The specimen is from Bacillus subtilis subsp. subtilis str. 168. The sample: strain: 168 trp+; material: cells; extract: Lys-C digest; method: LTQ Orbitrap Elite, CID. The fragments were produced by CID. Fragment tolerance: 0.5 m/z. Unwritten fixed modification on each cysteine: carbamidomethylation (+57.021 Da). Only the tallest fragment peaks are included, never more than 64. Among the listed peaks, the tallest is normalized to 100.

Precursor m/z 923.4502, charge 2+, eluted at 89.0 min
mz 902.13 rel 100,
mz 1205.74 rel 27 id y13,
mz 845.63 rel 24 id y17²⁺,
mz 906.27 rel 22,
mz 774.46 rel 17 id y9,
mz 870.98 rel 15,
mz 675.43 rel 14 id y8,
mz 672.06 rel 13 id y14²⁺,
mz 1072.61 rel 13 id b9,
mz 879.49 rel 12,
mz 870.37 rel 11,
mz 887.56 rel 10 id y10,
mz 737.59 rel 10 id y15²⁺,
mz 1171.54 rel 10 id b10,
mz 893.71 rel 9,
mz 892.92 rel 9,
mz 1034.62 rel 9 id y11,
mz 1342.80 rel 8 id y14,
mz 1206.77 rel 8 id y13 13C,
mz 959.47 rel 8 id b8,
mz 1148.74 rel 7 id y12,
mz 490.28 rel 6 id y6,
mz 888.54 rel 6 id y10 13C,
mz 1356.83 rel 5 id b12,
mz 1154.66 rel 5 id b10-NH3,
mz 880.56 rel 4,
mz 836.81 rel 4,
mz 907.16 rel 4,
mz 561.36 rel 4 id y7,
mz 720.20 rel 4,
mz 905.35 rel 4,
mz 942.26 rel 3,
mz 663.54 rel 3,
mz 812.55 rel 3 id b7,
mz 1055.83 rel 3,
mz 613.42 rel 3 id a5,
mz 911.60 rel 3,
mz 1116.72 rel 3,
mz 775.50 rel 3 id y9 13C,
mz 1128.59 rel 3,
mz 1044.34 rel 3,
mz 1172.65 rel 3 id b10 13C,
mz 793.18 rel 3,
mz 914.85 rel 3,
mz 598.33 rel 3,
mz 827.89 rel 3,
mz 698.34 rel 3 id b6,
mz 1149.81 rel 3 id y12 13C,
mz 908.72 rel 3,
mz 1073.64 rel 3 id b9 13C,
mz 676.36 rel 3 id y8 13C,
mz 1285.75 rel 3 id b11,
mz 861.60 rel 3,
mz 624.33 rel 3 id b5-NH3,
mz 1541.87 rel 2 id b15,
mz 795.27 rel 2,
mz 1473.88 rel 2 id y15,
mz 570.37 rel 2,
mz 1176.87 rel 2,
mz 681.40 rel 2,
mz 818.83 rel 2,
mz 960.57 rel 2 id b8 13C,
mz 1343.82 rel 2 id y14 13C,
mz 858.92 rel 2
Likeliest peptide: (carb)-ISEMHGNFIVNAGGASAK
Certainty: 0.85
Alternatives: none of these (confidence 0.15)
Modified residues: carbamylation on the N-terminus | Intensity explained: 49% | Bonds covered: 12 of 17 | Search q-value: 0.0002 | Species: Bacillus subtilis | Observed mass: 1844.886 Da | Order not shown by the fragments: S2-E3, G13-A15, S16-K18